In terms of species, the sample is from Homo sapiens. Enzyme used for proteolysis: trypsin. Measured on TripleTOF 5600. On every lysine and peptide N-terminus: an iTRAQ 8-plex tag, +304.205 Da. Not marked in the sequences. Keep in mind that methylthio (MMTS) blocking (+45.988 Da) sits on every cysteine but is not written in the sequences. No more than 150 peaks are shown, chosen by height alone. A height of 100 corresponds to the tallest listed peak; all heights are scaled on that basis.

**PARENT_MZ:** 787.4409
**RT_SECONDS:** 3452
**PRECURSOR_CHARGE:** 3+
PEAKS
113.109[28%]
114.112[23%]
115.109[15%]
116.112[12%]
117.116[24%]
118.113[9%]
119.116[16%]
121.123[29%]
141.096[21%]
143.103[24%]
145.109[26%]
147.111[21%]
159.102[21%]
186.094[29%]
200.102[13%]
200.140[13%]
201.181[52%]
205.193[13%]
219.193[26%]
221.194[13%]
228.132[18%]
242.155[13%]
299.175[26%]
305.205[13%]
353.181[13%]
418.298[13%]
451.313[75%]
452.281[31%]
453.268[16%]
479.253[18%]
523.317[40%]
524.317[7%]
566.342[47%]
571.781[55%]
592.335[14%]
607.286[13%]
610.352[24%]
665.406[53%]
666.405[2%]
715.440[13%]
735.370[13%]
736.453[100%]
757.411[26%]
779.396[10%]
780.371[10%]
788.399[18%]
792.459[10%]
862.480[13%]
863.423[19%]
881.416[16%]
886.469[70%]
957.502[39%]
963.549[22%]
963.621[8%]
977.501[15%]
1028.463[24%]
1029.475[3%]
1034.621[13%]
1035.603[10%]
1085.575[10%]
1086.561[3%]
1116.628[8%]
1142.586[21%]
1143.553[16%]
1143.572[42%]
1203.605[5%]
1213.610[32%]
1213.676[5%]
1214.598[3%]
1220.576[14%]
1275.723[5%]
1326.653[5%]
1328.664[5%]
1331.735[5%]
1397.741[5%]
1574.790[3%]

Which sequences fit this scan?
FASFEAQGALANIAVDK
Estimated confidence: very strong, 99%
Other possibilities: n/a

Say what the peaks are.
* 451.313 = y1
* 566.342 = y2
* 665.406 = y3
* 736.453 = y4
* 1034.621 = y7
* 452.281 = b1
* 523.317 = b2
* 610.352 = b3
* 757.411 = b4
* 886.469 = b5
* 957.502 = b6
* 1085.575 = b7
* 1142.586 = b8
* 1213.610 = b9
* 1397.741 = b11
* 592.335 = b3-H2O
* 200.102 = AQ internal
* 299.175 = LAN internal
* 113.109 = reporter ion
* 114.112 = reporter ion
* 115.109 = reporter ion
* 116.112 = reporter ion
* 117.116 = reporter ion
* 118.113 = reporter ion
* 119.116 = reporter ion
* 121.123 = reporter ion
* 524.317 = b2 M+1
* 666.405 = y3 M+1

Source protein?
HLA class II histocompatibility antigen, DR alpha chain (HLA-DRA, P01903), residues 76 to 92.

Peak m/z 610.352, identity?
That's b3 at m/z 610.352, in other words the first 3 residues (FAS), charge 1+.

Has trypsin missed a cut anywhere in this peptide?
None were missed.